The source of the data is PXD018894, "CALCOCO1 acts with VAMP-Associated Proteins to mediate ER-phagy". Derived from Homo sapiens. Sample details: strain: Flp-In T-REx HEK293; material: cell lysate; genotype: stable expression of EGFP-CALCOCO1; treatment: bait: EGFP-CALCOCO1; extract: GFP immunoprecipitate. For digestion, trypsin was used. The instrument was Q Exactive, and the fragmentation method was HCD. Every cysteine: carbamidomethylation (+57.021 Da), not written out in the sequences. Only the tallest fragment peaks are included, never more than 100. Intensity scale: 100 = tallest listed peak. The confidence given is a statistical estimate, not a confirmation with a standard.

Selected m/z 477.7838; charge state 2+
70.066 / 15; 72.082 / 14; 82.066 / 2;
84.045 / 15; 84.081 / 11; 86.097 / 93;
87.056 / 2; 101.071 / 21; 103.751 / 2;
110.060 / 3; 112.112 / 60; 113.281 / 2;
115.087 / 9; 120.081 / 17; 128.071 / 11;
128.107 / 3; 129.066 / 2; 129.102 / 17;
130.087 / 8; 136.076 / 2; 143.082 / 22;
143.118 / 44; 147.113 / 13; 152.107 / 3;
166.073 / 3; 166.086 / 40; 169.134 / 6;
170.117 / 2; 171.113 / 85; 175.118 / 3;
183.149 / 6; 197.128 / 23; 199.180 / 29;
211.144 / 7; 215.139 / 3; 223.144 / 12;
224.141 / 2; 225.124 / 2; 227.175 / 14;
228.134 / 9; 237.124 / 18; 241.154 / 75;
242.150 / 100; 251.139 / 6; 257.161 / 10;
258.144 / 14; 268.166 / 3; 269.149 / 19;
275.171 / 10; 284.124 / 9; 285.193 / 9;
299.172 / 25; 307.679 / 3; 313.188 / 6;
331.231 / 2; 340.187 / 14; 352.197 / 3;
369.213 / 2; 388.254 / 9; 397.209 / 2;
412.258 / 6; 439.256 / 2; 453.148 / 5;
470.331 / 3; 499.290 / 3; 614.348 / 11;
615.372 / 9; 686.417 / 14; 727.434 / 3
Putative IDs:
#1 [+26.0157]-ELAVQIQK | more likely than not, 70%
Assignments:
imm(V): 72.082
imm(E-H2O): 84.045
imm(K-NH3): 84.081
imm(L/I): 86.097
imm(Q): 101.071
a1: 128.071
y1-H2O: 129.102
y1-NH3: 130.087
y1: 147.113
a2: 241.154
b2-H2O: 251.139
y2-H2O: 257.161
y2-NH3: 258.144
b2: 269.149
y2: 275.171
int AVQ: 299.172
b3: 340.187
y3: 388.254
b4: 439.256
y4-NH3: 499.290
y6: 686.417